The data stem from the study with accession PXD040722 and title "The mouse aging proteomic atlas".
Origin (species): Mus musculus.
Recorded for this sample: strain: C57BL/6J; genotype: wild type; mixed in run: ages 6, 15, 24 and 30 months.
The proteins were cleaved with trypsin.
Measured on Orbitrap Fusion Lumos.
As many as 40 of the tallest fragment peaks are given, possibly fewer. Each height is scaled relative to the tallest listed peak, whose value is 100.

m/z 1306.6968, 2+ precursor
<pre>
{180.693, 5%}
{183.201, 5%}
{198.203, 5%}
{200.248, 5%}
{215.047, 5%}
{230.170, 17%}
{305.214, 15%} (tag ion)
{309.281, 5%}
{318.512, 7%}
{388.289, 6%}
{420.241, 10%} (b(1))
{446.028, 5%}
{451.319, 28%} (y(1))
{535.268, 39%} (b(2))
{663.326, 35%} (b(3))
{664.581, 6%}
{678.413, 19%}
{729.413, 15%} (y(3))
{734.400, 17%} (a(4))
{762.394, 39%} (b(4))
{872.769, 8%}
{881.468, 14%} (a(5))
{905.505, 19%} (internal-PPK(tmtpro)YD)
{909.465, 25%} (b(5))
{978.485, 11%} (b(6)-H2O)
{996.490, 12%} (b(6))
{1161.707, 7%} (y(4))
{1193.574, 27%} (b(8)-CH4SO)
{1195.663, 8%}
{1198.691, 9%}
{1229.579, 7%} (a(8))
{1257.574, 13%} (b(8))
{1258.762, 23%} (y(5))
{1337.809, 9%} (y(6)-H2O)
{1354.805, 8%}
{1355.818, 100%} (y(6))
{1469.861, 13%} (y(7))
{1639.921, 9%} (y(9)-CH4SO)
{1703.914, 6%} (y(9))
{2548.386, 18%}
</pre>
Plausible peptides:
1) (tmtpro)-DDQVFSM(ox)NPPK(tmtpro)YDK(tmtpro) | secure
Mods: a TMTpro tag on the N-terminus, oxidation on M7, a TMTpro tag on K11 and a TMTpro tag on K14 | Monoisotopic mass: 2611.3774 Da | Mass error: +0.6 ppm | Matched intensity: 77% | Backbone bonds with an ion: 12 of 13 | Protein: Myosin-4 (Myh4, Q5SX39) | Observed mass: 2611.379 Da